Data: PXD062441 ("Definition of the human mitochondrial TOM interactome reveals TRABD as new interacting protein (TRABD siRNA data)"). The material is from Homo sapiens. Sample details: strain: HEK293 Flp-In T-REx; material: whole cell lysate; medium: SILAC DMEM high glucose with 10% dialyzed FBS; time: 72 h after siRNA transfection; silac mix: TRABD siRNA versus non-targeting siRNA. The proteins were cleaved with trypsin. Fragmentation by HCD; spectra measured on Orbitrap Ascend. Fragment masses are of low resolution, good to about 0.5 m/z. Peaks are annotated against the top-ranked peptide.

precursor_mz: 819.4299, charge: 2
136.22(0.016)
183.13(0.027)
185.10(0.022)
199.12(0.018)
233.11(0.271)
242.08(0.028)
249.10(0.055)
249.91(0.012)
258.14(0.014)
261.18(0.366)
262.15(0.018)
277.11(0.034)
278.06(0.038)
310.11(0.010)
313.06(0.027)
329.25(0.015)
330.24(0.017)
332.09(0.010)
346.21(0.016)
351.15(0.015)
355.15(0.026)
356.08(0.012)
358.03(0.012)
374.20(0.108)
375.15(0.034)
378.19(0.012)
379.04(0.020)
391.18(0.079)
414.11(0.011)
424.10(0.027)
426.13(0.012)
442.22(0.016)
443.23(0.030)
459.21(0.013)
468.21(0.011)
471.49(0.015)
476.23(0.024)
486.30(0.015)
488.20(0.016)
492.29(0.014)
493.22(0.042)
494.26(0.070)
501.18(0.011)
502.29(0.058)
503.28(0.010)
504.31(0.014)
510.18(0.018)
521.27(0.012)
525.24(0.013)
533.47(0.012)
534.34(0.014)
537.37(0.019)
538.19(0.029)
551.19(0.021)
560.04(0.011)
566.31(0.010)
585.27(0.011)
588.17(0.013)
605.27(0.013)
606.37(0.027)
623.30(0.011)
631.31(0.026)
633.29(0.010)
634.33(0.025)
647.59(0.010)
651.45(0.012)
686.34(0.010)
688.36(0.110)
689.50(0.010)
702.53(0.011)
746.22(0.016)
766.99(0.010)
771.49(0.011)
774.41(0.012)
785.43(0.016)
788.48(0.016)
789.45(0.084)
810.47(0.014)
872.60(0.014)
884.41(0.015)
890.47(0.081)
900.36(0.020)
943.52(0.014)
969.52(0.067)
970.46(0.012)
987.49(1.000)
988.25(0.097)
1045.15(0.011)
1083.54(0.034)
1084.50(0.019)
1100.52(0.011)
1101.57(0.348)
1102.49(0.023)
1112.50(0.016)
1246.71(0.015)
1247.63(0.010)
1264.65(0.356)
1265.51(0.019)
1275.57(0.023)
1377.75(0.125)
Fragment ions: y1 +R[+10.0083] = 185.10, y2 +G = 242.08, y3 +L = 355.15, y4 +F = 502.29, y5 +E = 631.31, y6 +G = 688.36, y7 +T = 789.45, y8 +T = 890.47, y9 +P = 987.49, y9^2 = 494.26, y10 +N = 1101.57, y11 +Y = 1264.65, y12 +I = 1377.75, b2 +LF = 261.18, b3 +I = 374.20, y9-H2O = 969.52, y10-H2O = 1083.54, b5-NH3 = 634.33, a2 = 233.11, b3 iso1 = 375.15, y4 iso1 = 503.28, y6 iso1 = 689.50, y10 iso1 = 1102.49, y11 iso1 = 1265.51
Leading candidate: LFIYNPTTGEFLGR[+10.0083]
Chance of being right: 99%
Molecular formula: C71[13C]6H114N14[15N]4O21
Precursor mass error: -2.2 ppm
Bonds covered: 12 of 13
Protein match: Sodium/potassium-transporting ATPase subunit beta-3 (ATP1B3, P54709)
Protein positions: 18-31
Organism: Homo sapiens
Order not fixed by the main ion series: L1-F2